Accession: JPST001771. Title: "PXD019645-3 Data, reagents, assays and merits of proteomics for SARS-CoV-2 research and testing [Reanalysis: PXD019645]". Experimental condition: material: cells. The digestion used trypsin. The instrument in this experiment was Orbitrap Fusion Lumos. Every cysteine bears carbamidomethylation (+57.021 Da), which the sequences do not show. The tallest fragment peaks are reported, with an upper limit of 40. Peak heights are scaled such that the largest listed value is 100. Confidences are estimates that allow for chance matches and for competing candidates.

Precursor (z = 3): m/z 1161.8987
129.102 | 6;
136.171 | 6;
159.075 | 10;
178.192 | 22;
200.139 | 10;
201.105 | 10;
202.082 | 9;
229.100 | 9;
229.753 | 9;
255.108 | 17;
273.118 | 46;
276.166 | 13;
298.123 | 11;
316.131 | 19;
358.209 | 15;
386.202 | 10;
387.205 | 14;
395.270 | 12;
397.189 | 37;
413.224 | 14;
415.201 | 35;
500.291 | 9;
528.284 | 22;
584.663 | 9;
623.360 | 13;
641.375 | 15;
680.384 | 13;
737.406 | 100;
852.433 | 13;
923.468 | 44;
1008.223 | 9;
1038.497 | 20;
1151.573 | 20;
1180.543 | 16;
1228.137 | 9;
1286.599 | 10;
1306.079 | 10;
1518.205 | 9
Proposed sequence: ASNLPMSVIIVGVGGADFEAM[Oxidation]EQLDADGGPLHTR
Estimated probability: 55%
Could also be: ASNLPM[Oxidation]SVIIVGVGGADFEAMEQLDADGGPLHTR, 35%
These differ only in where the modification sits.
Measured neutral mass: 3482.674 Da
Peaks accounted for for the leading candidate: b2 159.075 | internal PM-CO 201.105 | internal SN 202.082 | internal PM 229.100 | b3-H2O 255.108 | b3 273.118 | y2 276.166 | internal PMS-H2O 298.123 | internal PMS 316.131 | a4 358.209 | b4 386.202 | y3 413.224 | internal PMSV 415.201 | internal PMSVI 528.284 | y5 623.360 | y6 680.384 | y7 737.406 | y8 852.433 | y9 923.468 | y10 1038.497 | y11 1151.573